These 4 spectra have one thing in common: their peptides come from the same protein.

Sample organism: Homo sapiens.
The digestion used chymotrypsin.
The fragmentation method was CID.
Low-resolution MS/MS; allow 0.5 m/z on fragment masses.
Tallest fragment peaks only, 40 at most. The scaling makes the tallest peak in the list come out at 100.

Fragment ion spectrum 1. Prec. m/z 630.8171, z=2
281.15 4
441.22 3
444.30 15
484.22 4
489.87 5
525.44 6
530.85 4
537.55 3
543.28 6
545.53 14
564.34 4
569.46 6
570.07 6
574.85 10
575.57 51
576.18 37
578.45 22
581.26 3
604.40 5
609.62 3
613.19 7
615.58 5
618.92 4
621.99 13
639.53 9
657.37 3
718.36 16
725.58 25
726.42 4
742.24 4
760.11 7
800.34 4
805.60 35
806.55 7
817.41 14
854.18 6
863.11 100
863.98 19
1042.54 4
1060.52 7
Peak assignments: 444.30 is y4 or b4, 530.85 is y9^2+, 543.28 is b5, 578.45 is b10^2+, 581.26 is y10^2+, 604.40 is y5, 621.99 is precursor-H2O^2+, 657.37 is b6, 718.36 is y6, 817.41 is y7 or b7, 1060.52 is y9
Putative peptide: VTDQVNC[Carbamidomethyl]PKLS
P(correct): 99%

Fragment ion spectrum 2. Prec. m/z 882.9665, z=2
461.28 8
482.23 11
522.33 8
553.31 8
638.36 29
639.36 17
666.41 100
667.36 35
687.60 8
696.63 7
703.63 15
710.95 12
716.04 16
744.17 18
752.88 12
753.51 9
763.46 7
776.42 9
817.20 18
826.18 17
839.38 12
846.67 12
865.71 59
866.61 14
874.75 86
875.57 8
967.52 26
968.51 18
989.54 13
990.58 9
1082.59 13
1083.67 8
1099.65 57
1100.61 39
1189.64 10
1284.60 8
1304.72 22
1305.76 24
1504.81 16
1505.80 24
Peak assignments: 461.28 is y4, 553.31 is b5, 638.36 is a6, 666.41 is b6, 667.36 is b6 isotope, 696.63 is b13^2+, 703.63 is y13-H2O^2+, 752.88 is b14^2+, 763.46 is b7, 776.42 is y7, 817.20 is b15^2+, 989.54 is b9, 990.58 is b9 isotope, 1082.59 is y10-NH3, 1083.67 is y10-NH3 isotope, 1099.65 is y10, 1100.61 is y10 isotope, 1189.64 is b11, 1304.72 is b12, 1504.81 is b14
Putative peptide: ARNPNLPPETVDSLKN
P(correct): 99%

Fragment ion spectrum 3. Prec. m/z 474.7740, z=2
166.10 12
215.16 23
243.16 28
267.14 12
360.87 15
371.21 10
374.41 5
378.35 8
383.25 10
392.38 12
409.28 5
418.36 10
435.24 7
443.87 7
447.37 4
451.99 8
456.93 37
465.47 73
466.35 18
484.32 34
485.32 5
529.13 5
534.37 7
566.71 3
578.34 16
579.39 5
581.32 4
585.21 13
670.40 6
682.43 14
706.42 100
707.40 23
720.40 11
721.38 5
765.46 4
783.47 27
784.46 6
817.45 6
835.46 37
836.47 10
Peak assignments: 166.10 is y1, 215.16 is a2, 243.16 is b2, 267.14 is y2, 371.21 is b3, 392.38 is b7^2+, 409.28 is y7-H2O^2+, 418.36 is y7^2+, 447.37 is y4-H2O, 484.32 is b4, 485.32 is b4 isotope, 578.34 is y5, 579.39 is y5 isotope, 581.32 is b5, 682.43 is b6, 706.42 is y6, 707.40 is y6 isotope, 765.46 is b7-H2O, 783.47 is b7, 784.46 is b7 isotope, 817.45 is y7-H2O, 835.46 is y7, 836.47 is y7 isotope
Putative peptide: IEKIPTTF
P(correct): 99%

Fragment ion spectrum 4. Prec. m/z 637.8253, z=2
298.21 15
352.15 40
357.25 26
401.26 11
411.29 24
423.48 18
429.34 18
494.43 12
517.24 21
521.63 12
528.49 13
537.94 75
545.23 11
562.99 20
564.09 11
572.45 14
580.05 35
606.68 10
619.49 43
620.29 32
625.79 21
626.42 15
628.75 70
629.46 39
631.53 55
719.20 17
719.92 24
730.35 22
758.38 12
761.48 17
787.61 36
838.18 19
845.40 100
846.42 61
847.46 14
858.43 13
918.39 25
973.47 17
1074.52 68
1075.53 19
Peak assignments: 357.25 is y3, 517.24 is y4, 537.94 is y9^2+, 545.23 is b5, 572.45 is b10^2+, 628.75 is precursor-H2O^2+, 730.35 is y6, 758.38 is b7, 858.43 is y7, 918.39 is b8, 973.47 is y8, 1074.52 is y9, 1075.53 is y9 isotope
Putative peptide: TVTDQVNC[Carbamidomethyl]PKL
P(correct): 99%

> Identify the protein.
Apolipoprotein D (APOD, P05090).

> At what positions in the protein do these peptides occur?
IEKIPTTF (49-56), ARNPNLPPETVDSLKN (150-165), TVTDQVNCPKL (178-188), VTDQVNCPKLS (179-189).

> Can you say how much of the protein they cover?
Coverage 19% (36/189 residues).